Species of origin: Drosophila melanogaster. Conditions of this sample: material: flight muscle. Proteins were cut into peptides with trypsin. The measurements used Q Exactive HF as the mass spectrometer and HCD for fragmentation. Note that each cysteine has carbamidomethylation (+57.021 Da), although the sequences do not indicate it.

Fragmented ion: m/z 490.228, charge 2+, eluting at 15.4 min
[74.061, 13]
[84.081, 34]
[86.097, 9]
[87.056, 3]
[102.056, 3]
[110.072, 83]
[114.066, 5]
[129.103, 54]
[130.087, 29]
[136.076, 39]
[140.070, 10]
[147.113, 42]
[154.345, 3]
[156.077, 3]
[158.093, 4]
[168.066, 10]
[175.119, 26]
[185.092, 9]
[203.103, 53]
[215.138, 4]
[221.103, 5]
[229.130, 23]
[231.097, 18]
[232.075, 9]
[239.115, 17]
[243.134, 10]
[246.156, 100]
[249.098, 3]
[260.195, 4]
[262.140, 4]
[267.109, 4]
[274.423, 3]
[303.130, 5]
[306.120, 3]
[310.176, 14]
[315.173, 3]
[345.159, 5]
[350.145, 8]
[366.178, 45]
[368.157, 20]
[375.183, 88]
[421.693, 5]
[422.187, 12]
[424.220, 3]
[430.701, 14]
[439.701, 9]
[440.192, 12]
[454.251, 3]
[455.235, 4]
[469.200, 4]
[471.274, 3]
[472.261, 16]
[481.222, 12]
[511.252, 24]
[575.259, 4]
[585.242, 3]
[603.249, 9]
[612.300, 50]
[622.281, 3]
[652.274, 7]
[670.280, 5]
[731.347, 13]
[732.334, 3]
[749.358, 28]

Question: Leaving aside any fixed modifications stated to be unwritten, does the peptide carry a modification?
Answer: No modification to report.

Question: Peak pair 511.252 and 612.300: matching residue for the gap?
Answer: Observed difference: 101.048. Matching residue: threonine (T). Residue mass: 101.048.

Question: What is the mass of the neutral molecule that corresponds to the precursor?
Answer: Computed: 978.441 Da. Method: (m/z − 1.00728) × 2.

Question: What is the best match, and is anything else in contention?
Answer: TEHTSNYK
Match probability: 99%

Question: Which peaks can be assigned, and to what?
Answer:
- y1, 147.113
- y2, 310.176
- y3, 424.220
- y4, 511.252
- y5, 612.300
- y6, 749.358
- y6(2+), 375.183
- y7(2+), 439.701
- b2, 231.097
- b3, 368.157
- b4, 469.200
- b6, 670.280
- y1-H2O, 129.103
- y1-NH3, 130.087
- y6-H2O, 731.347
- y6-NH3, 732.334
- y6-H2O(2+), 366.178
- y7-H2O(2+), 430.701
- b3-H2O, 350.145
- b6-H2O, 652.274
- a1, 74.061
- a2, 203.103
- parent-H2O(2+), 481.222
- internal HT-H2O, 221.103
- internal HT, 239.115
- internal EH-H2O, 249.098
- internal EH, 267.109
- internal TSN, 303.130
- internal HTSN, 440.192
- Imm-K-NH3, 84.081
- Imm-N, 87.056
- Imm-E, 102.056
- Imm-H, 110.072
- Imm-Y, 136.076

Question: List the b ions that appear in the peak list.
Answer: b2, b3, b4 and b6.